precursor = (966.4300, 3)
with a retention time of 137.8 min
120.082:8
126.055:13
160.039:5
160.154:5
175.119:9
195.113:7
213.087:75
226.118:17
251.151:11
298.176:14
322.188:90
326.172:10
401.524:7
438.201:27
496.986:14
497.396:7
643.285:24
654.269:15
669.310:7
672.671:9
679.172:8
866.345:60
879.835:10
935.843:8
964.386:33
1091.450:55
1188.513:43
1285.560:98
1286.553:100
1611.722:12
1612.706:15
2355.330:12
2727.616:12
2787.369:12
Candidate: EGPTALQDSNSGEPDIPPPQPDC[Carbamidomethyl]GDFR with an M+1 precursor
Probability correct: 0.90
Modifications: carbamidomethylation on C23
Elemental formula: C121H182N34O47S
Monoisotopic mass: 2895.2617 Da
Matched intensity: 76%
Protein: Kanadaptin (SLC4A1AP, Q9BWU0)
Taxon: Homo sapiens
Measured neutral mass: 2896.268 Da (M+1 peak)
Residues whose order the peaks leave open: E1-E13, P14-I16, P19-Q20, P21-D22, C23-D25
What each peak is:
120.082 → immonium F
175.119 → y1
195.113 → int(PP)
213.087 → int(PD)
226.118 → int(PQ)
322.188 → y2
326.172 → int(PDI)
438.201 → b5-H2O
643.285 → y11++
654.269 → y5
866.345 → y7
1091.450 → y9
1188.513 → y10
1285.560 → y11
1286.553 → b13
1611.722 → b16

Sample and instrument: Material from Homo sapiens was analysed. Recorded for this sample: strain: HEK293T; material: cells; method: Q Exactive, data-dependent MS/MS. The peptides come from proteins digested with trypsin. Ion dissociation was performed by HCD.